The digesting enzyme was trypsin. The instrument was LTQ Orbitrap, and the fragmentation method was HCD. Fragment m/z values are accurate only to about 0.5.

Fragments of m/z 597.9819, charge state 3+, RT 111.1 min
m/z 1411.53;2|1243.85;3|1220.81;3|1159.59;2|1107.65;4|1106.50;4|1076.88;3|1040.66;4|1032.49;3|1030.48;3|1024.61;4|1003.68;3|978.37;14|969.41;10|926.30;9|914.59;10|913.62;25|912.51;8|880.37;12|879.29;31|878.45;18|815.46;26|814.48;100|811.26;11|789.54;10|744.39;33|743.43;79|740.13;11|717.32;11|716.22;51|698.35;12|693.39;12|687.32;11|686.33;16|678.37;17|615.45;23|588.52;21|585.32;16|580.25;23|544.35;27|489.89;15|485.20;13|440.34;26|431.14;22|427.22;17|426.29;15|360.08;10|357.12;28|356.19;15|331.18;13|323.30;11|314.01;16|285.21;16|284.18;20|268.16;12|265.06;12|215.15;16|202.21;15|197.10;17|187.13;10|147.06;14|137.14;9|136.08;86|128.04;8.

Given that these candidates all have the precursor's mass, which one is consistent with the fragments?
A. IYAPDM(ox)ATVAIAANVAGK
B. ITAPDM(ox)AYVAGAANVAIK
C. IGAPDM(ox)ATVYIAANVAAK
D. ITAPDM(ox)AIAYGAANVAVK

B.

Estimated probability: 99%
Assignments: 136.08 immonium Y, 147.06 y1, 187.13 a2, 197.10 b2-H2O, 215.15 b2, 268.16 b3-H2O, 323.30 b6^2, 331.18 y3, 489.89 b9^2, 544.35 y5, 580.25 b12-H2O^2, 615.45 y6, 686.33 y7, 698.35 b7-H2O, 716.22 b7, 717.32 b7 iso1, 743.43 y8, 744.39 y8 iso1, 789.54 y16^2, 814.48 y9, 815.46 y9 iso1, 879.29 b8, 880.37 b8 iso1, 913.62 y10, 914.59 y10 iso1, 978.37 b9, 1106.50 b11, 1159.59 b12-H2O